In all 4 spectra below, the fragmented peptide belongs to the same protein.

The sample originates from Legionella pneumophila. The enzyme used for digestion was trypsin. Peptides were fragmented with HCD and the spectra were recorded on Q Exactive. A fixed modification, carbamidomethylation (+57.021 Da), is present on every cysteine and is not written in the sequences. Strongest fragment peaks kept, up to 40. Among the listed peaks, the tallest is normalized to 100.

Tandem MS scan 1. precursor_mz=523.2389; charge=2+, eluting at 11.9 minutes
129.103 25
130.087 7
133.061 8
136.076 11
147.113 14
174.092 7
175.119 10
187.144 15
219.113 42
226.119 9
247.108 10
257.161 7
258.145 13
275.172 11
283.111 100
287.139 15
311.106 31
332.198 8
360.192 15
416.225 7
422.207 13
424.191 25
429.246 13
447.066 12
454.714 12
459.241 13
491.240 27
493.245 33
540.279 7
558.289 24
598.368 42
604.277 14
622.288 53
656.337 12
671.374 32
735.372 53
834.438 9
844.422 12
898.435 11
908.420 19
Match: M[Oxidation]YLEAM[Oxidation]QK - very high
Interpreted peaks: y1 (147.113) | y2 (275.172) | y3 (422.207) | y4 (493.245) | y5 (622.288) | y6 (735.372) | y7 (898.435) | b2 (311.106) | b3 (424.191) | y1-H2O (129.103) | y1-NH3 (130.087) | y2-H2O (257.161) | y2-NH3 (258.145) | y4-CH4SO (429.246) | y5-CH4SO (558.289) | y5-H2O (604.277) | y6-CH4SO (671.374) | y7-CH4SO (834.438) | b2-CH4SO (247.108) | b3-CH4SO (360.192) | a2 (283.111) | precursor-CH4SO++ (491.240) | imm Y (136.076)

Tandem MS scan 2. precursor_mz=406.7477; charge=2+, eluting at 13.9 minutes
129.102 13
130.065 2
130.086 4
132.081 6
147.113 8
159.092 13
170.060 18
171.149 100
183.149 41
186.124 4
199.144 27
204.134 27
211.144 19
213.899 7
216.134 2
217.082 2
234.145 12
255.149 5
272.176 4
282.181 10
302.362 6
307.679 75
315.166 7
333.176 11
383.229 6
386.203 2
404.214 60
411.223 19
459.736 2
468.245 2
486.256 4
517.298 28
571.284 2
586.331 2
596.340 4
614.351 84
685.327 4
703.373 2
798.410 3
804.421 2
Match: VVPIAEGK - very high
Interpreted peaks: y1 (147.113) | y2 (204.134) | y3 (333.176) | y4 (404.214) | y5 (517.298) | y6 (614.351) | y6++ (307.679) | b2 (199.144) | y1-H2O (129.102) | y1-NH3 (130.086) | y2-H2O (186.124) | y3-H2O (315.166) | y4-H2O (386.203) | y6-H2O (596.340) | a2 (171.149) | int PI-CO (183.149) | int PI (211.144) | int PIA (282.181) | int PIAE (411.223) | int PIAEG (468.245)

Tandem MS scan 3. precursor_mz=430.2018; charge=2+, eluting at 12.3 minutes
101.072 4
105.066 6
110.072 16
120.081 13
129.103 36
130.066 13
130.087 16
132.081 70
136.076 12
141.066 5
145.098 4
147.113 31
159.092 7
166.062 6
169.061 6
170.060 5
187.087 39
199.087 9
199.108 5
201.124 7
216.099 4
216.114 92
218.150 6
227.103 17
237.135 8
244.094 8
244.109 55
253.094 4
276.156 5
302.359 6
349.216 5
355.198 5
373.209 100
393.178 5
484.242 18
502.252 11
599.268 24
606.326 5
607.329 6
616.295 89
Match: GWNEPEK - very high
Interpreted peaks: y1 (147.113) | y2 (276.156) | y3 (373.209) | y4 (502.252) | y5 (616.295) | b2 (244.109) | y1-H2O (129.103) | y1-NH3 (130.087) | y3-H2O (355.198) | y4-H2O (484.242) | y5-NH3 (599.268) | y6-NH3++ (393.178) | a2 (216.114) | int EP-CO (199.108) | int NE-CO (216.099) | int EP (227.103) | int NE (244.094) | imm W (159.092)

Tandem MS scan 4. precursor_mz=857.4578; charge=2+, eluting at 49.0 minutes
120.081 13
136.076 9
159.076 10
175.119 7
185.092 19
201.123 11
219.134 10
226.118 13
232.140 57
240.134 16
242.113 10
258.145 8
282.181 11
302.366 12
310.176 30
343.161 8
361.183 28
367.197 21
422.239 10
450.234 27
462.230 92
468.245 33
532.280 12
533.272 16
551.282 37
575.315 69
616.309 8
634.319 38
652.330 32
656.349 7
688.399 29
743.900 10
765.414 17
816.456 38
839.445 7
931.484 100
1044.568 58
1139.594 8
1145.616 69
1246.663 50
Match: [Gln->pyro-Glu]-QVVGTTTLDQIITEGR - very high
Interpreted peaks: y1 (175.119) | y2 (232.140) | y3 (361.183) | y4 (462.230) | y5 (575.315) | y6 (688.399) | y7 (816.456) | y8 (931.484) | y9 (1044.568) | y10 (1145.616) | y11 (1246.663) | b3 (310.176) | b4 (367.197) | b5 (468.245) | b11 (1139.594) | b5-H2O (450.234) | b6-H2O (551.282) | b7-H2O (652.330) | b8-H2O (765.414) | a3 (282.181) | int GT (159.076) | int VGT-H2O (240.134) | int VGT (258.145)

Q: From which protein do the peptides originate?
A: Protein HflK (hflK, A0A378K252).

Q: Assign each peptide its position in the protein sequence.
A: GWNEPEK (2-8), QVVGTTTLDQIITEGR (171-186), VVPIAEGK (252-259), MYLEAMQK (303-310).

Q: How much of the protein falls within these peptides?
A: 39 of its 380 residues (10%).